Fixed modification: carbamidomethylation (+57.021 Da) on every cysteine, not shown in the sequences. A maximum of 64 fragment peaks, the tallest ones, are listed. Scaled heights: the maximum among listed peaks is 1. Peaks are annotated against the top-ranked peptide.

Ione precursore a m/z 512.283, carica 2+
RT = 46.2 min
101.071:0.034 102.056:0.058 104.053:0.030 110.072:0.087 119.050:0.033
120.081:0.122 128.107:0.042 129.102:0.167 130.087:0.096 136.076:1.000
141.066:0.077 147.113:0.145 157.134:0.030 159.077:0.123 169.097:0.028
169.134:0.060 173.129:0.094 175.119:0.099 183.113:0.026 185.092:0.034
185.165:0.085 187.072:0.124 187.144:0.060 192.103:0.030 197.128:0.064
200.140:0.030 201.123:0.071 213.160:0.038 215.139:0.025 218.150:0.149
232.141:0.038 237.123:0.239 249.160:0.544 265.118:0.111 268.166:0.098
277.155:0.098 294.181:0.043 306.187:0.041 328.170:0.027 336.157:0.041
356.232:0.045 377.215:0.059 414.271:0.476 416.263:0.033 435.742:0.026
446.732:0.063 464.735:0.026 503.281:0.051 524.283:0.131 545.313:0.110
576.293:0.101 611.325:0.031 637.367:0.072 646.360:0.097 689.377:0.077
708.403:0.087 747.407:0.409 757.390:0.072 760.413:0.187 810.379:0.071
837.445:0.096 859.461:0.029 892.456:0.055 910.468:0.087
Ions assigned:
- immonium M, 104.053
- y1-H2O, 129.102
- y1-NH3, 130.087
- immonium Y, 136.076
- y1, 147.113
- internal PV-CO, 169.134
- internal PV, 197.128
- y2-H2O, 200.140
- y2-NH3, 201.123
- y2, 218.150
- internal YT-CO, 237.123
- a2, 249.160
- internal YT, 265.118
- internal PVA, 268.166
- b2, 277.155
- internal MPV, 328.170
- y4, 414.271
- y8-H2O++, 446.732
- y5, 545.313
- y6, 646.360
- y7, 747.407
- y8-H2O, 892.456
- y8, 910.468
Suggested sequence: LYTTMPVAK
Confidence: 99%
Modified residues: none
Bond coverage: 7 of 8
Protein's organism: Homo sapiens
Neutral mass: 1022.551 Da
Order taken from the database: P6-V7
Looks chimeric with: GEEALFTTR (2+), giving y1 175.119, b2 187.072, y3 377.215, y4 524.283, y5 637.367, y6 708.403, y7 837.445

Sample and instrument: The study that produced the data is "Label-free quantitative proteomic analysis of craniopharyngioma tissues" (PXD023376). The sample was sourced from Homo sapiens. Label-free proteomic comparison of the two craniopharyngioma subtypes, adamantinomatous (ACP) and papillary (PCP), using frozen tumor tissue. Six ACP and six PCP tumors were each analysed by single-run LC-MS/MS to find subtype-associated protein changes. Sample details: material: tumor tissue; clinical group: papillary craniopharyngioma. Digestion of the proteins employed trypsin. Instrument: Q Exactive Plus; fragmentation: HCD.